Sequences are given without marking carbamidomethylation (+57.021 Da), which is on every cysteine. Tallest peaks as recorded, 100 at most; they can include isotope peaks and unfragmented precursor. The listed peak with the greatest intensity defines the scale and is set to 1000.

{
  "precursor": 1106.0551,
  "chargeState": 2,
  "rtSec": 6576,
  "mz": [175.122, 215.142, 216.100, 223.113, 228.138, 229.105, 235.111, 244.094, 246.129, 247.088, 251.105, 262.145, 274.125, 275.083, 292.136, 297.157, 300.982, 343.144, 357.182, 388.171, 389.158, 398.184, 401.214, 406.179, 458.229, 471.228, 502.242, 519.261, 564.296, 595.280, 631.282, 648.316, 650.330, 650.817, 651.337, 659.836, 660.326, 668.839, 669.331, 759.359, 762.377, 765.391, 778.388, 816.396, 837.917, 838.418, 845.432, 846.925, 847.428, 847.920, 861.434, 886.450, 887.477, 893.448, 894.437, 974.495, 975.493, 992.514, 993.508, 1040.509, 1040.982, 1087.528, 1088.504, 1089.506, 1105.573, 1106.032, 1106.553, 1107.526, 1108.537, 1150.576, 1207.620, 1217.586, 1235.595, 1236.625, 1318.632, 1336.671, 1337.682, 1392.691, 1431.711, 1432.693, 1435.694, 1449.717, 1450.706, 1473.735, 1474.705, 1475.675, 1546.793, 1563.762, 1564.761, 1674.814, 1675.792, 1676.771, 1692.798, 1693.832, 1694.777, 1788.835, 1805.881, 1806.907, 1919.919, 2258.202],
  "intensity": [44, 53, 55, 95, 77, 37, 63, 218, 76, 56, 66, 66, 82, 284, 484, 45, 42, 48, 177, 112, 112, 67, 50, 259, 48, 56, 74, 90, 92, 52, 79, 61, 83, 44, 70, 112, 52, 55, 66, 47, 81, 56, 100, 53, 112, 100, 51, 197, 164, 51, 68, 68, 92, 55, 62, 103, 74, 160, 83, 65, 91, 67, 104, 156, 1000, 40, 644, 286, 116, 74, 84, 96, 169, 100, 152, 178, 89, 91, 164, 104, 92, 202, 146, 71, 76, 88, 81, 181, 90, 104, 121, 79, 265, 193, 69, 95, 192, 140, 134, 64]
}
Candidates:
* ENVGLHQTLDQTLNELNCI, 99%
PTMs: only the fixed ones; Calculated monoisotopic mass: 2210.0637 Da; Precursor error: +14.4 ppm; Intensity explained: 49%; Bond coverage: 12 of 18; Taxon: Homo sapiens; Measured neutral mass: 2210.096 Da; Specificity: one end was not made by the enzyme; Order not shown by the fragments: E1-N2, V3-H6, T8-L9, D10-Q11
Fragment annotation: 292.136: y2, 275.083: NC internal, 1692.798: b15, 406.179: y3, 244.094: b2, 1449.717: b13, 846.925: b15 2+, 1805.881: b16, 1563.762: b14, 1336.671: b12, 1235.595: b11, 847.428: b15 2+ iso1, 1431.711: b13-H2O, 992.514: b9, 1318.632: b12-H2O, 1919.919: b17, 1675.792: b15-NH3, 659.836: b12-H2O 2+, 837.917: b15-H2O 2+, 389.158: y3-NH3, 1432.693: b13-NH3, 1674.814: b15-H2O, 974.495: b9-H2O, 778.388: b7, 838.418: b15-H2O 2+ iso1, 1217.586: b11-H2O, 519.261: y4, 1564.761: b14 iso1, 1337.682: b12 iso1, 650.330: b6, 274.125: y2-H2O, 631.282: y5-NH3, 502.242: y4-NH3, 975.493: b9-H2O iso1, 651.337: b6 iso1, 861.434: b8-H2O, 1087.528: y9-NH3, 1040.509: b18 2+, 894.437: b16-H2O 2+, 648.316: y5, 247.088: NC-CO internal, 668.839: b12 2+, 216.100: a2, 215.142: TL internal, 660.326: b12-NH3 2+, 458.229: QTLD internal

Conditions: The specimen is from Homo sapiens. Sample details: strain: HK-2; material: cells. Proteolytic enzyme: trypsin. For these measurements the instrument was Q Exactive and fragmentation was done by HCD.